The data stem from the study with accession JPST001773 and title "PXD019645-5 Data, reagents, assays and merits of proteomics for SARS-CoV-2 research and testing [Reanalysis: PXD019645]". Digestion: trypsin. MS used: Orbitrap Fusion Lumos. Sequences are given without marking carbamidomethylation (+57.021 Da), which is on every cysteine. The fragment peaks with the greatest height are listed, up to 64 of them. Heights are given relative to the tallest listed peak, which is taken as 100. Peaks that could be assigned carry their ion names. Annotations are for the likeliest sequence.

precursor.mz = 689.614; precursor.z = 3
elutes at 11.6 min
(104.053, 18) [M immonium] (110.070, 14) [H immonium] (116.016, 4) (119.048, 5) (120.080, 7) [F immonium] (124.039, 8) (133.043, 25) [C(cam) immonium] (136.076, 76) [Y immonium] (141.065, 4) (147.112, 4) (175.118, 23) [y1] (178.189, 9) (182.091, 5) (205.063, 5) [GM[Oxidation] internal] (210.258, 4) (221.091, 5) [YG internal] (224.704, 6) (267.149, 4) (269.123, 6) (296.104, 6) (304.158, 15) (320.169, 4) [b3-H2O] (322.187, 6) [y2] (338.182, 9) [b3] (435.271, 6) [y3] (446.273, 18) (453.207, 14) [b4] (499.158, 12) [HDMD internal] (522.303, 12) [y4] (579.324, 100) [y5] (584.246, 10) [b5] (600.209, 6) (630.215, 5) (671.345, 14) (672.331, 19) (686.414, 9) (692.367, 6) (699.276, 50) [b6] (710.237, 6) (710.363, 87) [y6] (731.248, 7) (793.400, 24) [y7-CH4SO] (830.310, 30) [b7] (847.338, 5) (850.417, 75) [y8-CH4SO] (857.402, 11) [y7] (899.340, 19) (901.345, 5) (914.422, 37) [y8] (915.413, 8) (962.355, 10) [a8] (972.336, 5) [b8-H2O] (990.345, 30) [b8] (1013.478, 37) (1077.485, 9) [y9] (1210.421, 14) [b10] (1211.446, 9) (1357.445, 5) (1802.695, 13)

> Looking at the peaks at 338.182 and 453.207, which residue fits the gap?
The step is 115.025; aspartate (D) has residue mass 115.027 and matches it.

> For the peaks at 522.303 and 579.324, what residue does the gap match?
The distance between the peaks is 57.021, which fits the residue mass of glycine (G), 57.021.

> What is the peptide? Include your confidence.
1. VTHDMDMCYGM[Oxidation]MGSLFR (very strong, 98%)

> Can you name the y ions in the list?
y1, y2, y3, y4, y5, y6, y7, y8 and y9.

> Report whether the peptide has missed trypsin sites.
None present.

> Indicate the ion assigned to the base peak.
The peak at m/z 579.324 belongs to y5, i.e. the last 5 residues (GSLFR), charge 1+.

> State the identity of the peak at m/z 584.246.
m/z 584.246 represents b5, namely the first 5 residues (VTHDM), charge 1+.